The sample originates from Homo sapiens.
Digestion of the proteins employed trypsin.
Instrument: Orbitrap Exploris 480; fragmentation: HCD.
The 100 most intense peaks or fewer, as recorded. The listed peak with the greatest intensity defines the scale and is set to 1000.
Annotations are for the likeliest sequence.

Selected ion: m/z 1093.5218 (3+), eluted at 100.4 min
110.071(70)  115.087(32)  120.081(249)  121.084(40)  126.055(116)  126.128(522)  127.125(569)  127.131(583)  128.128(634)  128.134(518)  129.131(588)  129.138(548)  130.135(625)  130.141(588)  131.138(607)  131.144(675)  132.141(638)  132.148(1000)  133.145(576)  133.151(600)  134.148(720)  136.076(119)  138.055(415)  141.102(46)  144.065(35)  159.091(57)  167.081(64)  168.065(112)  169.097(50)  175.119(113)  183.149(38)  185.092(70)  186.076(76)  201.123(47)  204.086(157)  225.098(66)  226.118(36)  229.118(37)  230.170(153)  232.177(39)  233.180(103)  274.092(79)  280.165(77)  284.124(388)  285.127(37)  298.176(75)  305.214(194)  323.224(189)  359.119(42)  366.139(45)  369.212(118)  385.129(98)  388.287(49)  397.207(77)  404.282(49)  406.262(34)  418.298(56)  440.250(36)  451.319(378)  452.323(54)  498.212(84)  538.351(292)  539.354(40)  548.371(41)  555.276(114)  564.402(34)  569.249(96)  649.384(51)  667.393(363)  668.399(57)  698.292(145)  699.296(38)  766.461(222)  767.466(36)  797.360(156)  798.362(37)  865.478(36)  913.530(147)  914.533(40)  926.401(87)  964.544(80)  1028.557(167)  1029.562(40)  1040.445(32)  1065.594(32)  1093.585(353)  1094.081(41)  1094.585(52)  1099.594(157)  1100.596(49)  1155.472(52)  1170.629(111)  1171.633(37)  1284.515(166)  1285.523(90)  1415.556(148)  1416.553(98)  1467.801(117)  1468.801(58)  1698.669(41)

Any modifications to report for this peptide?
Affirmative: carbamidomethylation on C3 and a TMTpro tag on K27.

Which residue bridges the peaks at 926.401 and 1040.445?
That is a gap of 114.044, so it matches asparagine (N) (residue mass 114.043).

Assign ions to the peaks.
y1 at 451.319, y2 at 538.351, y3 at 667.393, y4 at 766.461, y5 at 913.530, y6 at 1028.557, y7 at 1099.594, y8 at 1170.629, y11 at 1467.801, b2 at 225.098, b3 at 385.129, b4 at 498.212, b5 at 569.249, b6 at 698.292, b7 at 797.360, b8 at 926.401, b9 at 1040.445, b10 at 1155.472, b11 at 1284.515, b12 at 1415.556, b15 at 1698.669, y3-H2O at 649.384, int. PA-CO at 141.102, int. PS-H2O at 167.081, int. PA at 169.097, int. PS at 185.092, int. SL at 201.123, int. EV at 229.118, int. LPS-H2O at 280.165, int. PAD at 284.124, int. LPS at 298.176, int. END at 359.119, int. PSLA at 369.212, int. PADL at 397.207, int. PSLAA at 440.250, int. PSLAAD at 555.276, Imm-H at 110.071, Imm-F at 120.081, cleaved tag at 305.214, tag reporter at 126.128, tag reporter at 127.125, tag reporter at 127.131, tag reporter at 128.128, tag reporter at 128.134, tag reporter at 129.131, tag reporter at 129.138, tag reporter at 130.135, tag reporter at 130.141, tag reporter at 131.138, tag reporter at 131.144, tag reporter at 132.141, tag reporter at 132.148, tag reporter at 133.145, tag reporter at 133.151, tag reporter at 134.148, Imm-F iso1 at 121.084, int. PAD iso1 at 285.127, y1 iso1 at 452.323, y2 iso1 at 539.354, y3 iso1 at 668.399, b6 iso1 at 699.296, y4 iso1 at 767.466, b7 iso1 at 798.362, y5 iso1 at 914.533, y6 iso1 at 1029.562, y7 iso1 at 1100.596, y8 iso1 at 1171.633, b11 iso1 at 1285.523, b12 iso1 at 1416.553, y11 iso1 at 1468.801

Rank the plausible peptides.
SHC[+57.0215]IAEVENDEMPADLPSLAADFVESK[+304.2071] [99%]

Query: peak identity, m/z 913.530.
m/z 913.530 is y5: the last 5 residues (FVESK), charge 1+.

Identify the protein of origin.
Albumin (ALB, P02768), residues 311 to 337.

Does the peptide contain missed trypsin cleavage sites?
No site was missed.